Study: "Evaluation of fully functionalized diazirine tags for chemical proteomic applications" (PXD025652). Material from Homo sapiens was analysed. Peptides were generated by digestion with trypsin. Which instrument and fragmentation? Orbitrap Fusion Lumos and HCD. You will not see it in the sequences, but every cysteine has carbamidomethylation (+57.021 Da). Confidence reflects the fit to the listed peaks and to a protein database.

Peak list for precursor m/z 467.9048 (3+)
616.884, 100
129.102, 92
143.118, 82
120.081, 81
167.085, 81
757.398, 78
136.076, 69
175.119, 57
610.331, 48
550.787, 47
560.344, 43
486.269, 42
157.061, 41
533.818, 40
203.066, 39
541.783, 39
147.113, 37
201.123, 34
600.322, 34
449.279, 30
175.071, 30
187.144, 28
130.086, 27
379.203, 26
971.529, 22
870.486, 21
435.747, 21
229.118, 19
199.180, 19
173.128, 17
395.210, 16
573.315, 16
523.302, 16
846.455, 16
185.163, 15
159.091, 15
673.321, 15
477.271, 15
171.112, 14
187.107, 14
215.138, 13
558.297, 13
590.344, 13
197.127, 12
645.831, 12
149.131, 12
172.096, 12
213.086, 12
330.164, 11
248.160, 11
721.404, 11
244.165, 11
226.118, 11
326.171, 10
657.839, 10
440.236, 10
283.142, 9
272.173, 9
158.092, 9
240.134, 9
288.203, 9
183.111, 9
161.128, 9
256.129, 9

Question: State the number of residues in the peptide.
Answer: It has 12 residues.

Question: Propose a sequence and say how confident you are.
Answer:
* SDVETIFSKYGR [very strong]

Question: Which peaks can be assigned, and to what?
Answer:
175.119,y1
395.210,y3
523.302,y4
610.331,y5
757.398,y6
379.203,y6²⁺
870.486,y7
435.747,y7²⁺
971.529,y8
486.269,y8²⁺
550.787,y9²⁺
600.322,y10²⁺
657.839,y11²⁺
203.066,b2
158.092,y1-NH3
477.271,y8-H2O²⁺
541.783,y9-H2O²⁺
175.071,a2
187.144,int TI-CO
197.127,int TI-H2O
201.123,int VE-CO
215.138,int TI
229.118,int VE
330.164,int VET
120.081,imm F
136.076,imm Y

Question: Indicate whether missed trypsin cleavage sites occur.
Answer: 1 (after K9).

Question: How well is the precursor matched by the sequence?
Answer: The deviation from the calculated m/z of 467.9051 is -0.7 ppm.

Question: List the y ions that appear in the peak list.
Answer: y1, y3, y4, y5, y6, y7, y8, y9, y10 and y11.